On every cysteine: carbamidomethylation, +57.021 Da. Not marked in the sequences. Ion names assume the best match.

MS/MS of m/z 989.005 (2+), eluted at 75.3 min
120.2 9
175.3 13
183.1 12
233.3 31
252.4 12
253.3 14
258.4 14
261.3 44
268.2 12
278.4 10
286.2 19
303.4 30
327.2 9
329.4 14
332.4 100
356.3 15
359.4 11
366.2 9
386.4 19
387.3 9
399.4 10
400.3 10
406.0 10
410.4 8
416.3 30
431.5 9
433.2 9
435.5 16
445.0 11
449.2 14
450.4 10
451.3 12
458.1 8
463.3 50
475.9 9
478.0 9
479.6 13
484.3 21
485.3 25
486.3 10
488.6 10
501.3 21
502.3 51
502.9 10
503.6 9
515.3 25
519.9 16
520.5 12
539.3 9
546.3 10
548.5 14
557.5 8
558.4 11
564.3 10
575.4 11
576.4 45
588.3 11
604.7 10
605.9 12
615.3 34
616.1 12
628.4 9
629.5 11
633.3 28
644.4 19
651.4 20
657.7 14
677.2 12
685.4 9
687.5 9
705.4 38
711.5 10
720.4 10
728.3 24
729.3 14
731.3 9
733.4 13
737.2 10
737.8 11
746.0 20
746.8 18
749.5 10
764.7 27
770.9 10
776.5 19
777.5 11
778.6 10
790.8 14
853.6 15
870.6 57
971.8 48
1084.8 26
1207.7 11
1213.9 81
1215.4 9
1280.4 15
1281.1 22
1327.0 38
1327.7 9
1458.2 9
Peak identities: 175.3 -> y(1) +R | 303.4 -> y(2) +Q | 416.3 -> y(3) +I | 515.3 -> y(4) +V | 644.4 -> y(5) +E | 870.6 -> y(7) +PE | 971.8 -> y(8) +T | 1084.8 -> y(9) +L | 1213.9 -> y(10) +E | 1327.0 -> y(11) +L | 286.2 -> b(3) +STP | 449.2 -> b(4) +Y | 520.5 -> b(5) +A | 651.4 -> b(6) +M | 764.7 -> b(7) +L | 853.6 -> y(7)-NH3 | 268.2 -> b(3)-H2O | 431.5 -> b(4)-H2O | 502.3 -> b(5)-H2O | 258.4 -> a(3)
Proposed peptide: STPYAMLELTPEEVIQR
Certainty: almost certain
Modifications: none
Formula: C87H141N21O29S
Matched intensity: 31%
Taxon: Mus musculus

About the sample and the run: Derived from Mus musculus. Conditions of this sample: material: retina; genotype: RhoP23H/WT heterozygous; health: retinitis pigmentosa model (autosomal dominant). The digest was prepared with trypsin. Peptides were fragmented with HCD and the spectra were recorded on Orbitrap Fusion Lumos. Fragments were measured at unit resolution, so match them within 0.5 m/z.